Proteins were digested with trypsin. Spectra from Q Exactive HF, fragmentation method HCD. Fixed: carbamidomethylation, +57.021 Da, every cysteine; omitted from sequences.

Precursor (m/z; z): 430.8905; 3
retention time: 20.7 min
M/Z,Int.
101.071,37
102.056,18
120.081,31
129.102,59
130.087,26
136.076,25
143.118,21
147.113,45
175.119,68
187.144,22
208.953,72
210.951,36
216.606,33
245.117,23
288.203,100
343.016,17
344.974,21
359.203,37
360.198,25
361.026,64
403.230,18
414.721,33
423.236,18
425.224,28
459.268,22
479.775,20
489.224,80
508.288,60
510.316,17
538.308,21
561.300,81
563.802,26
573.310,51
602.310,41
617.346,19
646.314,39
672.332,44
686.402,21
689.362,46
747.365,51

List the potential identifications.
RM(ox)QGLQGSEIR
Conf.: secure, 99%
Next best: none in contention

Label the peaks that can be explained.
101.071 = Imm-Q, 102.056 = Imm-E, 175.119 = y1, 216.606 = b3(2+), 245.117 = b4(2+), 288.203 = y2, 425.224 = b4-CH4SO, 489.224 = b4, 538.308 = b5-CH4SO, 561.300 = y5, 602.310 = b5, 672.332 = y6-NH3, 689.362 = y6